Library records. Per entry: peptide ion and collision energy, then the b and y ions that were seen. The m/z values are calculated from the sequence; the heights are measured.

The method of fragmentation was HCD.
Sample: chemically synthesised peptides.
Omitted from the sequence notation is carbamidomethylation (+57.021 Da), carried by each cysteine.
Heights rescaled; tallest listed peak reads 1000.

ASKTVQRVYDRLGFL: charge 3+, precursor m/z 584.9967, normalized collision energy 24
-----
#1 132.10: 40 = y1+
#2 159.08: 80 = b2+
#3 287.17: 40 = b3+
#4 386.23: 20 = b7++
#5 388.22: 40 = b4+
#6 435.76: 20 = b8++
#7 449.28: 20 = y4+
#8 569.82: 30 = y9++
#9 574.81: 60 = b10++
#10 605.38: 40 = y5+
#11 633.85: 100 = y10++
#12 683.39: 230 = y11++
#13 720.40: 40 = y6+
#14 733.91: 1000 = y12++
#15 797.96: 340 = y13++
#16 811.44: 50 = b14++
#17 841.47: 80 = y14++
#18 883.47: 50 = y7+
-----

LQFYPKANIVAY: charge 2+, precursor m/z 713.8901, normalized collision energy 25
-----
#1 182.08: 490 = y1+
#2 242.15: 1000 = b2+
#3 253.12: 880 = y2+
#4 352.19: 90 = y3+
#5 389.22: 440 = b3+
#6 481.76: 130 = b8++
#7 538.30: 430 = b9++
#8 552.28: 310 = b4+
#9 579.31: 50 = y5+
#10 587.83: 260 = b10++
#11 649.33: 40 = b5+
#12 650.35: 10 = y6+
#13 778.45: 20 = y7+
#14 848.47: 50 = b7+
#15 875.50: 550 = y8+
#16 962.51: 340 = b8+
#17 1038.56: 230 = y9+
#18 1075.59: 990 = b9+
#19 1174.66: 600 = b10+
#20 1185.63: 660 = y10+
#21 1245.70: 170 = b11+
-----

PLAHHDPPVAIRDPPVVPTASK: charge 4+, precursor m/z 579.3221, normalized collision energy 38
-----
#1 147.11: 350 = y1+
#2 211.14: 160 = b2+
#3 234.14: 320 = y2+
#4 278.65: 100 = b5++
#5 282.18: 50 = b3+
#6 305.18: 230 = y3+
#7 336.17: 570 = b6++
#8 384.69: 150 = b7++
#9 406.23: 160 = y4+
#10 419.24: 280 = b4+
#11 473.92: 110 = b13+++
#12 503.28: 1000 = y5+
#13 506.27: 120 = b14+++
#14 548.65: 110 = y16+++
#15 556.30: 140 = b5+
#16 602.35: 160 = y6+
#17 671.33: 620 = b6+
#18 675.89: 150 = y13++
#19 710.38: 190 = b13++
#20 725.42: 150 = y14++
#21 758.90: 210 = b14++
#22 768.38: 60 = b7+
#23 773.95: 240 = y15++
#24 798.47: 40 = y8+
#25 807.43: 30 = b15++
#26 822.48: 390 = y16++
#27 856.97: 170 = b16++
#28 895.52: 320 = y9+
#29 906.50: 60 = b17++
#30 948.52: 40 = y18++
-----

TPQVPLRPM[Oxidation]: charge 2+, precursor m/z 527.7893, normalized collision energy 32
-----
#1 166.05: 40 = y1+
#2 199.11: 70 = b2+
#3 263.11: 40 = y2+
#4 315.18: 80 = y5++
#5 327.17: 130 = b3+
#6 419.21: 20 = y3+
#7 426.23: 120 = b4+
#8 445.27: 20 = b8++
#9 477.27: 160 = y8++
#10 532.29: 20 = y4+
#11 629.34: 1000 = y5+
#12 728.41: 210 = y6+
#13 792.47: 60 = b7+
#14 856.47: 130 = y7+
-----